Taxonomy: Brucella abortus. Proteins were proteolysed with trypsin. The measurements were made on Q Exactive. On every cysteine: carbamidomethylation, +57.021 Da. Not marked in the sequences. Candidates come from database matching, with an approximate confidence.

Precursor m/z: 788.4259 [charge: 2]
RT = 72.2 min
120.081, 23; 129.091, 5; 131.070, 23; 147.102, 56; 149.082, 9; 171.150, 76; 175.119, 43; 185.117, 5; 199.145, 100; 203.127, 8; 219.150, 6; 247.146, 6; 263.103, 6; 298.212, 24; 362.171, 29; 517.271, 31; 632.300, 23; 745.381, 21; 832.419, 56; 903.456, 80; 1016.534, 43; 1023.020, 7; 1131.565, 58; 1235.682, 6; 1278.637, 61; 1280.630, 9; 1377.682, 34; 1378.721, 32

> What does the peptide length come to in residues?
The peptide is 14 residues long.

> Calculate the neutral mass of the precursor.
1574.837 Da, obtained as 2 × (m/z − 1.00728).

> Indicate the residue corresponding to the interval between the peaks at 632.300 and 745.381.
The residue mass of leucine or isoleucine (L/I) is 113.084, which matches the gap of 113.081.

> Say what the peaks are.
b2 199.145, y8 903.456, a2 171.150, y11 1278.637, y10 1131.565, y7 832.419, y1 175.119, y9 1016.534, y12 1377.682, y4 517.271, VFD internal 362.171, b3 298.212, y5 632.300, immonium F 120.081, y6 745.381, FD internal 263.103, VF-CO internal 219.150, VF internal 247.146

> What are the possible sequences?
VVVFDLASLDNLDR (confident, 99%)

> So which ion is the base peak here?
The ion b2 gives the peak at m/z 199.145; it corresponds to the first 2 residues (VV), charge 1+.